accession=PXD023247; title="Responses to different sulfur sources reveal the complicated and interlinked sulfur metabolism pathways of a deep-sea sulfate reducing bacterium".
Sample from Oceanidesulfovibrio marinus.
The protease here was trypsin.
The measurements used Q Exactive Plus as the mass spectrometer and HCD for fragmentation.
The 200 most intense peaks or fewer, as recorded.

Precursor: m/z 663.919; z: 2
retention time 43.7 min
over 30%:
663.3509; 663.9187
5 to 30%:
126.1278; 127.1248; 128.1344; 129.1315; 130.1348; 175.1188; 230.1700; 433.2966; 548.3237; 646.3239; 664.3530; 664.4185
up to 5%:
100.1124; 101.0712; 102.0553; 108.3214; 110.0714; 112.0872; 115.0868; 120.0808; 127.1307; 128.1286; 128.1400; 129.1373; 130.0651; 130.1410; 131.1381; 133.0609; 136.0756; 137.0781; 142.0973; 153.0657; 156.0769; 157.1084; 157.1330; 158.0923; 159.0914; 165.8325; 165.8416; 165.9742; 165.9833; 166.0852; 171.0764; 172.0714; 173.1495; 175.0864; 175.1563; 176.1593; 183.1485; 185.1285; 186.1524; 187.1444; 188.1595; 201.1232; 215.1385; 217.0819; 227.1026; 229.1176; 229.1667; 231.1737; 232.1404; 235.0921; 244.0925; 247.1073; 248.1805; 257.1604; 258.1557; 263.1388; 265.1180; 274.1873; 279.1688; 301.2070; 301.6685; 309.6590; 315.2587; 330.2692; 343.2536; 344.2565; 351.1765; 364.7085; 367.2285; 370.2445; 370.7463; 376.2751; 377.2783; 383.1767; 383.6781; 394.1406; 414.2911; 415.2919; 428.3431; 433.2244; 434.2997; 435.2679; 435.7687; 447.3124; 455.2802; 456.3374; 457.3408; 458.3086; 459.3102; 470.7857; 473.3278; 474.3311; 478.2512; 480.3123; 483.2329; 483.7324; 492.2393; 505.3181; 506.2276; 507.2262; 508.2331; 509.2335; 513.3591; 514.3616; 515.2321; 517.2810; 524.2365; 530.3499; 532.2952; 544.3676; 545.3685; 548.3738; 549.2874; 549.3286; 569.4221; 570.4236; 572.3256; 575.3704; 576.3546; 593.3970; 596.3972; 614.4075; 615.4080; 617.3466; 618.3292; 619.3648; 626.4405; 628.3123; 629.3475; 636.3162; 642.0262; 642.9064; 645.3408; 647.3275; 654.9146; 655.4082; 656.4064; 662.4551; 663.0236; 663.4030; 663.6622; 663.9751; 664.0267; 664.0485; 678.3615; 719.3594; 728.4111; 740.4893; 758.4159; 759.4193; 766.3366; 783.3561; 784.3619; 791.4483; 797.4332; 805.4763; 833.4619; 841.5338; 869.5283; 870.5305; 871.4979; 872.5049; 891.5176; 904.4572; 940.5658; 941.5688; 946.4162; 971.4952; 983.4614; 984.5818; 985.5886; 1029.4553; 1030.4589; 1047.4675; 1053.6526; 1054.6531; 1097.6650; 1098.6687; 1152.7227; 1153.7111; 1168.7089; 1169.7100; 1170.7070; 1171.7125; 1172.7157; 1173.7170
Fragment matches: y1+ +R 175.1188, y2+ +V 274.1873, y4+ +AI 458.3086, y7+ +GNE 758.4159, y8+ +L 871.4979, y9+ +L 984.5818, b1+ +[TMT6plex]-L 343.2536, b2+ +L 456.3374, b3+ +L 569.4221, b4+ +G 626.4405, b5+ +N 740.4893, b6+ +E 869.5283, b7+ +A 940.5658, b8+ +I 1053.6526, b9+ +V 1152.7227, y1-H2O+ 157.1084, y1-NH3+ 158.0923, y2-NH3+ 257.1604, y3-NH3+ 370.2445, a1+ 315.2587, a2+ 428.3431, a6+ 841.5338, precursor-H2O++ 654.9146, precursor-NH3++ 655.4082, precursor++ 663.9187, immonium E 102.0553, immonium R-NH3 112.0872, whole tag 230.1700, reporter 126.1278, reporter 127.1248, reporter 127.1307, reporter 128.1286, reporter 128.1344, reporter 128.1400, reporter 129.1315, reporter 129.1373, reporter 130.1348, reporter 130.1410, reporter 131.1381, whole tag isotope 231.1737, b1+ isotope 344.2565, b2+ isotope 457.3408, y4+ isotope 459.3102, b3+ isotope 570.4236, y7+ isotope 759.4193, b6+ isotope 870.5305, y8+ isotope 872.5049, b7+ isotope 941.5688, y9+ isotope 985.5886, b8+ isotope 1054.6531
Candidates, best first:
* [TMT6plex]-LLLGNEAIVR, almost certain, 99%
Mods: a TMT 6/10/11-plex tag on the N-terminus | Monoisotopic mass: 1325.8234 Da | Share of listed intensity explained: 35% | Bond coverage: 9 of 9 | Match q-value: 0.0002 | Taxon: Oceanidesulfovibrio marinus | Neutral mass: 1325.823 Da | Residues whose order the peaks leave open: none